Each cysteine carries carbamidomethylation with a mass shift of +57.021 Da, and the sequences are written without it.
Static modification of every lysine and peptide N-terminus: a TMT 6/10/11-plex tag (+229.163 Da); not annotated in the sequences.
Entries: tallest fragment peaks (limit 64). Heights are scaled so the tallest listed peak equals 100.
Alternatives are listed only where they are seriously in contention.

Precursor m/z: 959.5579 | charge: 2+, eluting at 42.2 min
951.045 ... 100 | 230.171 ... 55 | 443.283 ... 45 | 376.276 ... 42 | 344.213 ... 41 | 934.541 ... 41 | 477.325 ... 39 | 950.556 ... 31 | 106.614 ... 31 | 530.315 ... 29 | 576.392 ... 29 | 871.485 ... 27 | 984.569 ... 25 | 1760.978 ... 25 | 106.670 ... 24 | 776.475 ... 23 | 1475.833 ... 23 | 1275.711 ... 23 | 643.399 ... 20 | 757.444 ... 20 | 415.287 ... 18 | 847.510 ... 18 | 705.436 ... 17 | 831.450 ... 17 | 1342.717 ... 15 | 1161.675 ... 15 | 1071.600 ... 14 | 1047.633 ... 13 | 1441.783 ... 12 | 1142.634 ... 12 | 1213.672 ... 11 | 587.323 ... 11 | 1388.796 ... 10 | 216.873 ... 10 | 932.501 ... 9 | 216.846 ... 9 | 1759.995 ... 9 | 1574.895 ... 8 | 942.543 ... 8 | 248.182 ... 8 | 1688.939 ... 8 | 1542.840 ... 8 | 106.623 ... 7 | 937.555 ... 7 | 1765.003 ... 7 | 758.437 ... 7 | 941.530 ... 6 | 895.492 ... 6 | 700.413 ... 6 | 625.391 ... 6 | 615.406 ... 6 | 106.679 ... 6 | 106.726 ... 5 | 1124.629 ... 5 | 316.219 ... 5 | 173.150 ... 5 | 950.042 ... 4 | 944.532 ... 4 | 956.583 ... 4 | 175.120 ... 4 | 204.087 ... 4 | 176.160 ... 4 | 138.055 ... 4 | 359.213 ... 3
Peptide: NVSLNNLSAAEVTK, 0.99
Molecular formula: C77[13C]8H146N20[15N]2O27
Theoretical neutral mass: 1917.0937 Da
Precursor mass error: +3.9 ppm
Share of listed intensity explained: 76%
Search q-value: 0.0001
Source protein: NADH dehydrogenase [ubiquinone] 1 alpha subcomplex subunit 2 (Ndufa2, D3ZS58)
Fragment assignments: 951.045 [prec-NH3(2+)], 230.171 [tag ion], 443.283 [b2], 376.276 [y1], 344.213 [b1], 934.541 [y7], 477.325 [y2], 950.556 [prec-H2O(2+)], 530.315 [b3], 576.392 [y3], 871.485 [b6], 984.569 [b7], 776.475 [y5], 1475.833 [y12], 1275.711 [y10], 643.399 [b4], 757.444 [b5], 415.287 [a2], 847.510 [y6], 705.436 [y4], 1342.717 [b11], 1161.675 [y9], 1071.600 [b8], 1047.633 [y8], 1441.783 [b12], 1142.634 [b9], 1213.672 [b10], 1388.796 [y11], 1574.895 [y13], 1542.840 [b13], 625.391 [b4-H2O], 615.406 [a4], 1124.629 [b9-H2O], 316.219 [a1]

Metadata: Species of origin: Rattus norvegicus. Sample conditions: material: adenohypophysis; multiplexed conditions: negative control and GnRH (gonadorelin) treated. Peptides were generated by digestion with trypsin. Spectra were recorded on Q Exactive HF using HCD fragmentation.